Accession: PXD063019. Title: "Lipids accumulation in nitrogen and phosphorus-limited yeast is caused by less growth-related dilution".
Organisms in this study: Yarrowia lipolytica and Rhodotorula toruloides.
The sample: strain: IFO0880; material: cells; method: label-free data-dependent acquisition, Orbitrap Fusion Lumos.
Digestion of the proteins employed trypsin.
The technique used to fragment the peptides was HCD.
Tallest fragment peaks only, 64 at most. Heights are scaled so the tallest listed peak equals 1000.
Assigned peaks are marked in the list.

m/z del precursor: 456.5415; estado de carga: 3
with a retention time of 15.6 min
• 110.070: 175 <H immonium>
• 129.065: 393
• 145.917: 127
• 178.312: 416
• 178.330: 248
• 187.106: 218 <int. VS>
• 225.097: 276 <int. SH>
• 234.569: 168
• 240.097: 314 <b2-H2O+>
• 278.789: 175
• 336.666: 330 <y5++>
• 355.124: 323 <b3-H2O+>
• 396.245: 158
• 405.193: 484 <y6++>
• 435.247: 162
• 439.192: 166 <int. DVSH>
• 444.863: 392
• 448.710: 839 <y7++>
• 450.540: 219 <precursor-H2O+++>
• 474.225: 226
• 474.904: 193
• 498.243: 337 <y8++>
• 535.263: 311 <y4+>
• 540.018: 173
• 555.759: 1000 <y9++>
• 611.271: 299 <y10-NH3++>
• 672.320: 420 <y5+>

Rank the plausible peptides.
EQDVSHHQTMR - confident, 99%

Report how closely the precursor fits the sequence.
m/z (calc) = 456.5422; error = -1.6 ppm.

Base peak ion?
m/z: 555.759 | Ion: y9++ | Description: the last 9 residues (DVSHHQTMR), charge 2+